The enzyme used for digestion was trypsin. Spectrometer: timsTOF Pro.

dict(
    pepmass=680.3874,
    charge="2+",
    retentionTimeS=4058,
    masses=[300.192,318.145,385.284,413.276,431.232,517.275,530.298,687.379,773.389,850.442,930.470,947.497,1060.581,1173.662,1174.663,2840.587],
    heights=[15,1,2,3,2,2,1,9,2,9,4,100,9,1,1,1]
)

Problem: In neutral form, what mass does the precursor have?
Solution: 1358.760 Da, the result of (m/z minus 1.00728) times 2.

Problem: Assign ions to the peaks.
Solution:
ion	m/z
y4	517.275
y6 +GL	687.379
y7 +Y	850.442
y8 +P	947.497
y9 +I	1060.581
y10 +L	1173.662
b3 +SVL	300.192
b4 +I	413.276
y8-NH3	930.470
a4	385.284
internal-PYG	318.145
internal-IPYG	431.232
internal-PYGLV	530.298
y10 13C	1174.663

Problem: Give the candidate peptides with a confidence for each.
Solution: SVLIPYGLVQDR
Chance of being right: 99%
Alternatives: none in contention

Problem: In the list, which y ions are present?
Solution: y4, y6, y7, y8, y9 and y10.

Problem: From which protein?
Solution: Hypoxanthine phosphoribosyltransferase (EDS130_LOCUS19113, A0A814YKE1, Adineta ricciae), residues 44 to 55; number of other genes with the same peptide: 6.